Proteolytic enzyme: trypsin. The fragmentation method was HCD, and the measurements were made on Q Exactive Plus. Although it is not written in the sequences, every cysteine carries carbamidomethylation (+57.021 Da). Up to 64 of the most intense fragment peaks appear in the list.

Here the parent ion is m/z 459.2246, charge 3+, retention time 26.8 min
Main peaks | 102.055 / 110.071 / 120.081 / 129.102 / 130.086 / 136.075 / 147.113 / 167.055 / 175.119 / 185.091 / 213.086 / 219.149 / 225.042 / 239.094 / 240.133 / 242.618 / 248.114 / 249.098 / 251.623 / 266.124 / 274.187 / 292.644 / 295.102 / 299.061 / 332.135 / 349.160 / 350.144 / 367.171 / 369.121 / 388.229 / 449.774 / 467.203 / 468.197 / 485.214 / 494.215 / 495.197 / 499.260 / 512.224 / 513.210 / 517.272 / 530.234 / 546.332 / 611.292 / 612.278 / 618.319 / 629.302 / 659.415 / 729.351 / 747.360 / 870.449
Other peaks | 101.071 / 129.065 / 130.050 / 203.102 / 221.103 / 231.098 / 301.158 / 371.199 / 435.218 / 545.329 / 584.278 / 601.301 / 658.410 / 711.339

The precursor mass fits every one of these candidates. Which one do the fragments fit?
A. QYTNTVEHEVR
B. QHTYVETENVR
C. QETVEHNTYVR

B fits best. Compare the matched b and y ions: 2 for A, 10 for B and 2 for C.

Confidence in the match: 99%
Annotation:
| m/z | ion |
|---|---|
| 101.071 | a1+ |
| 102.055 | immonium E |
| 110.071 | immonium H |
| 136.075 | immonium Y |
| 175.119 | y1+ |
| 203.102 | int ET-CO |
| 213.086 | int ET-H2O |
| 231.098 | int ET |
| 248.114 | b2-H2O+ |
| 249.098 | b2-NH3+ |
| 266.124 | b2+ |
| 274.187 | y2+ |
| 349.160 | b3-H2O+ |
| 350.144 | b3-NH3+ |
| 367.171 | b3+ |
| 371.199 | y3-NH3+ |
| 388.229 | y3+ |
| 499.260 | y4-H2O+ |
| 512.224 | b4-H2O+ |
| 513.210 | b4-NH3+ |
| 517.272 | y4+ |
| 530.234 | b4+ |
| 611.292 | b5-H2O+ |
| 612.278 | b5-NH3+ |
| 618.319 | y5+ |
| 629.302 | b5+ |
| 729.351 | y6-H2O+ |
| 747.360 | y6+ |